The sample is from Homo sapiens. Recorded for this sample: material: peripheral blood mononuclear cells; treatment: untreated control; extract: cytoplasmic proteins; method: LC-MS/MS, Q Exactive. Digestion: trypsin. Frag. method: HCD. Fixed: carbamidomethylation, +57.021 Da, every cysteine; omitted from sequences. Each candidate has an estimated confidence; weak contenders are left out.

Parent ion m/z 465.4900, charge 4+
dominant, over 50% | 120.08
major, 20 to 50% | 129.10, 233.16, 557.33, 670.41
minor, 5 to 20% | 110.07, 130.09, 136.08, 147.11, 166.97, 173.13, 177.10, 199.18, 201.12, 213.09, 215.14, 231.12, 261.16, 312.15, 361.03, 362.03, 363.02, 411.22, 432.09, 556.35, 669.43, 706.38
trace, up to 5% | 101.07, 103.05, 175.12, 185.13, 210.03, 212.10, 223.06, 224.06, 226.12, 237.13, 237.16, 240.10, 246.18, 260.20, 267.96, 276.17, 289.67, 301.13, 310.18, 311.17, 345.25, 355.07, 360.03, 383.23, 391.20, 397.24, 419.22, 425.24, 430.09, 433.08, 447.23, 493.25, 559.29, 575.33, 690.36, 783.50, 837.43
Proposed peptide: FKDIFQ[+0.9840]EIFDKHYK - 95%
PTMs: deamidation on Q6; Chemical formula: C90H127N19O24; Monoisotopic mass: 1857.9301 Da; Error: +0.4 ppm; Source protein: Isocitrate dehydrogenase [NADP], mitochondrial (IDH2, P48735); Residues: 262-275; Species: Homo sapiens; Neutral mass: 1857.931 Da; Order not shown by the fragments: F1-K2, I4-I8
Annotation: immonium F at 120.08, y1-H2O at 129.10, y1 at 147.11, y1-NH3 at 130.09, immonium Y at 136.08, immonium H at 110.07, y2 at 310.18, b3 at 391.20, y3 at 447.23, y6++ at 419.22, y6 at 837.43, b2 at 276.17, y5 at 690.36, y4 at 575.33